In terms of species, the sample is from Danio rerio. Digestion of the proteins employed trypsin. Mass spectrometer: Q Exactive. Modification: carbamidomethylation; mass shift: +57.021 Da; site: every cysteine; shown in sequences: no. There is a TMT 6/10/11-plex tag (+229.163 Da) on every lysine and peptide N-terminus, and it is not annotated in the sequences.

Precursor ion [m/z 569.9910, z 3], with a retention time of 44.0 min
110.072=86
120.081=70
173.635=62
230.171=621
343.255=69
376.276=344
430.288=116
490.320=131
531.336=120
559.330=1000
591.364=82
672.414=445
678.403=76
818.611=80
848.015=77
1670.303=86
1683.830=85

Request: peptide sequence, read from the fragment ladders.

With m/z 569.9910 and charge 3+, the precursor has a neutral mass of 1706.951 Da.

For the y series, read from the C-terminus and start from water plus a proton (19.018):
y1 376.276: +357.258 = K(+229.16)
y2 490.320: +114.044 = N
y3 591.364: +101.044 = T
y4 678.403: +87.039 = S
Interval from the last y ion to the full peptide (MH+): 1029.56 = residues left unassigned

b ladder as read from the N-terminus, with a proton (1.007) as the base:
b1 343.255: +342.248 = L/I with the terminal +229.16
b2 430.288: +87.033 = S
b3 559.330: +129.042 = E
b4 672.414: +113.084 = L/I

The complement of y 678.403 lies 358.15 from b 672.414: residues left unassigned

Together the steps give LSEL[gap 358.15]STNK, with each open stretch written as its mass. L stands for leucine or isoleucine, which have the same mass.

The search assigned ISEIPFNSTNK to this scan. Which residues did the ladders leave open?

- PFN: calculated 358.164, observed 358.15
The whole peptide comes to 1706.961 Da, against 1706.951 measured.

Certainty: 99%
What each peak is: b3 (559.330), intact tag (230.171), b4 (672.414), y1 (376.276), y2 (490.320), a3 (531.336), b2 (430.288), y3 (591.364), y4 (678.403), Imm-F (120.081), b1 (343.255)